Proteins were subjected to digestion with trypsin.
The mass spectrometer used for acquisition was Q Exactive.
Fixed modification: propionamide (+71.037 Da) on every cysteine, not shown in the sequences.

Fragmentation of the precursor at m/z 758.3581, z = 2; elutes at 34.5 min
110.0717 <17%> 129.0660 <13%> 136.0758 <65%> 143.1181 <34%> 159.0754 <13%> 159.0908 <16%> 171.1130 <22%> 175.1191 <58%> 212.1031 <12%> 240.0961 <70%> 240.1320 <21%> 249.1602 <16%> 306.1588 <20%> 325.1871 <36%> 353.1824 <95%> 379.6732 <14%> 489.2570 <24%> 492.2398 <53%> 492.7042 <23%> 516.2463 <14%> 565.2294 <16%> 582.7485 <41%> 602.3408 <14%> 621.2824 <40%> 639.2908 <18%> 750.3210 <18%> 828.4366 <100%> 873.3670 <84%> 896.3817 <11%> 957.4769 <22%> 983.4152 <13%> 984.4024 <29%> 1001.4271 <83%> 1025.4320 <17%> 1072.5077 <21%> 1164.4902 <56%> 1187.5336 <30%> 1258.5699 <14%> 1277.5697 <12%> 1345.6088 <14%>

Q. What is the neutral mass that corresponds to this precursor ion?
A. Neutral mass = 2 × (m/z − 1.00728) = 1514.702 Da.

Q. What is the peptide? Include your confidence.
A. GLSADDEPEIWQR
Match probability: 99%

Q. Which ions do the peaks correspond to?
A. y1 (175.1191) | y3 (489.2570) | y4 (602.3408) | y6 (828.4366) | y7 (957.4769) | y8 (1072.5077) | y9 (1187.5336) | y10 (1258.5699) | y11 (1345.6088) | b2 (171.1130) | b3-H2O (240.1320) | a2 (143.1181) | immonium W (159.0908)

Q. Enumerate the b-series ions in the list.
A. b2.